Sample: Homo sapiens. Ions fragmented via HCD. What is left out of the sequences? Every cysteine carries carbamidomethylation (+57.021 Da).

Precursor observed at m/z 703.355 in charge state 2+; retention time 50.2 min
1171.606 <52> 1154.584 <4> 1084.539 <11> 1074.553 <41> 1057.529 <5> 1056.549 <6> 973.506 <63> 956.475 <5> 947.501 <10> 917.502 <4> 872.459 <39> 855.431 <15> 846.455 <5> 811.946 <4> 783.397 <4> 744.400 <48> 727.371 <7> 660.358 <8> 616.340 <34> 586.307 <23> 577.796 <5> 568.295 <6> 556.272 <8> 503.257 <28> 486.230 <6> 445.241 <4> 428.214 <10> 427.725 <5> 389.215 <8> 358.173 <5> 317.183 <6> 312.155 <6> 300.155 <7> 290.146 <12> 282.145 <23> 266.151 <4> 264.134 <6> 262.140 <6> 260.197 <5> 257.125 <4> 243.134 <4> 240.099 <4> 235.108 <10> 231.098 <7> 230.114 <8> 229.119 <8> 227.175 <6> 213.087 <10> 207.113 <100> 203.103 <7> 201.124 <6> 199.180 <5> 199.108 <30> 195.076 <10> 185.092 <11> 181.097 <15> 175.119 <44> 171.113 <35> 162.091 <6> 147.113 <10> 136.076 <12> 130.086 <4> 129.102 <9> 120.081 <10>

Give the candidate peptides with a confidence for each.
1. SFPTTQQLNVDR: 99%

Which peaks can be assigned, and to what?
| m/z | ion |
|---|---|
| 207.113 | a2 |
| 973.506 | y8 |
| 1171.606 | y10 |
| 744.400 | y6 |
| 175.119 | y1 |
| 1074.553 | y9 |
| 872.459 | y7 |
| 171.113 | PT-CO internal |
| 616.340 | y5 |
| 199.108 | PT internal |
| 503.257 | y4 |
| 586.307 | y10++ |
| 282.145 | PTT-H2O internal |
| 181.097 | PT-H2O internal |
| 855.431 | y7-NH3 |
| 290.146 | y2 |
| 185.092 | TT-H2O internal |
| 235.108 | b2 |
| 120.081 | immonium F |
| 428.214 | PTTQ internal |
| 389.215 | y3 |
| 556.272 | PTTQQ internal |
| 230.114 | TQ internal |
| 727.371 | y6-NH3 |
| 203.103 | TT internal |
| 300.155 | PTT internal |
| 486.230 | y4-NH3 |
| 1056.549 | y9-H2O |
| 427.725 | y7-H2O++ |
| 956.475 | y8-NH3 |
| 1057.529 | y9-NH3 |
| 577.796 | y10-NH3++ |
| 358.173 | TQQ internal |
| 1154.584 | y10-NH3 |
| 257.125 | QQ internal |